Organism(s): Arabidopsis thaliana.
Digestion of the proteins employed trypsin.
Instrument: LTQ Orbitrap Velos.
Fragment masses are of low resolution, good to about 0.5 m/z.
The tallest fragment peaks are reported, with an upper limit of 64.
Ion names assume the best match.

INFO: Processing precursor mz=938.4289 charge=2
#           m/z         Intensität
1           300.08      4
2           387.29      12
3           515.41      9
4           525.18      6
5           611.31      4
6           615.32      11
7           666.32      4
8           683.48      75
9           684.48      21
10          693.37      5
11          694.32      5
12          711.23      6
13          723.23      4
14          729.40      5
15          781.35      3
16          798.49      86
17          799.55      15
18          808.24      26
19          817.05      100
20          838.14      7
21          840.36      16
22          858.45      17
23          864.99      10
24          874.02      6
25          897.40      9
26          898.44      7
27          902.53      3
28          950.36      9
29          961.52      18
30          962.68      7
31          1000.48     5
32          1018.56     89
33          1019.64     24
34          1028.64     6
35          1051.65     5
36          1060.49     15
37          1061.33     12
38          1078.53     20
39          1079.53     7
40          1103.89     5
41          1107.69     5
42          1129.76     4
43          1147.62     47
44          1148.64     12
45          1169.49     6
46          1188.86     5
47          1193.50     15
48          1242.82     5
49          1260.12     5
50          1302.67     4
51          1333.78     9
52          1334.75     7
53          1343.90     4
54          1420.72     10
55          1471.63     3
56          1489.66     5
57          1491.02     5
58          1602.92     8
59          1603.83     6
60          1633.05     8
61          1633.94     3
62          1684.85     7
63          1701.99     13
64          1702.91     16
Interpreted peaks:
387.29  y3
515.41  y4
683.48  y6
798.49  y7
961.52  y8
1018.56  y9
1147.62  y10
1333.78  y11
1420.72  y12
817.05  y14++
874.02  y15++
729.40  b6
858.45  b7
1078.53  b9
1193.50  b10
1489.66  b13
1602.92  b14
1701.99  b15
1000.48  y9-H2O
1129.76  y10-H2O
864.99  y15-H2O++
525.18  b5-H2O
840.36  b7-H2O
897.40  b8-H2O
1060.49  b9-H2O
1471.63  b13-H2O
1684.85  b15-NH3
684.48  y6 M+1
799.55  y7 M+1
962.68  y8 M+1
1019.64  y9 M+1
1061.33  b9-H2O M+1
1079.53  b9 M+1
1148.64  y10 M+1
1334.75  y11 M+1
1603.83  b14 M+1
1702.91  b15 M+1
Best match: [Acetyl]-SNPDSWEGYDPAQLVR
Est. probability: 80%
Neutral mass: 1874.843 Da